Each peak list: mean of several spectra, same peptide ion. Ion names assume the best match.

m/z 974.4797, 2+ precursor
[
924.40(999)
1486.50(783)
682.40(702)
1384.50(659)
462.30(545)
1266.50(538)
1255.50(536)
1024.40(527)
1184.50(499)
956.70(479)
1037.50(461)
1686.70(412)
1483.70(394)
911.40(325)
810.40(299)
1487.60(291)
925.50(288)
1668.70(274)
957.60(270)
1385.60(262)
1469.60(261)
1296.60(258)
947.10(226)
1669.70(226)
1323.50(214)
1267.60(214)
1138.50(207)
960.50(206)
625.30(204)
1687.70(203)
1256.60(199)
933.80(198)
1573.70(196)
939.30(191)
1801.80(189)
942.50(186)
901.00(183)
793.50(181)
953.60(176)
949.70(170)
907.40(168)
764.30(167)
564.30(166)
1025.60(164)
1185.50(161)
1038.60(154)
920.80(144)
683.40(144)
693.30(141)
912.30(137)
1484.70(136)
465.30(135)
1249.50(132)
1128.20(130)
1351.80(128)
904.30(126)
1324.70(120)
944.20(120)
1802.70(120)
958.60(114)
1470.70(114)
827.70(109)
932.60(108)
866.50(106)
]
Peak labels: y(4)+ at 462.30, b(4)+ at 465.30, b(5)+ at 564.30, y(5)+ at 625.30, y(6)+ at 682.40, y(6)+ 13C at 683.40, b(6)+ at 693.30, b(7)+ at 764.30, y(7)+ at 810.40, y(15)++ at 827.70, y(16)++ at 901.00, y(8)-NH3+ at 907.40, b(8)+ at 911.40, b(8)+ 13C at 912.30, y(8)+ at 924.40, y(8)+ 13C at 925.50, b(9)+ at 1024.40, b(9)+ 13C at 1025.60, y(9)+ at 1037.50, y(9)+ 13C at 1038.60, b(10)+ at 1138.50, y(10)+ at 1184.50, y(10)+ 13C at 1185.50, b(11)-NH3+ at 1249.50, y(11)+ at 1255.50, y(11)+ 13C at 1256.60, b(11)+ at 1266.50, b(11)+ 13C at 1267.60, b(12)+ at 1323.50, b(12)+ 13C at 1324.70, y(12)+ at 1384.50, y(12)+ 13C at 1385.60, b(13)-NH3+ at 1469.60, b(13)-NH3+ 13C at 1470.70, y(13)+ at 1483.70, y(13)+ 13C at 1484.70, b(13)+ at 1486.50, b(13)+ 13C at 1487.60, b(14)+ at 1573.70, b(15)-H2O+ at 1668.70, b(15)+ at 1686.70, b(15)+ 13C at 1687.70, b(16)+ at 1801.80, b(16)+ 13C at 1802.70
Match: FFAVVEAM[+15.9949]LNQGYSIDK (confidence 0.99)
Molecular formula: C89H134N20O27S | Cleavages seen: 15 of 16 | Protein: Carbamoyl phosphate synthase arginine-specific large chain, mitochondrial (arg4, O94313)

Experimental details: In terms of species, the sample is from Schizosaccharomyces pombe. Peptides were fragmented with CID. Expect fragment mass errors of up to 0.5 m/z.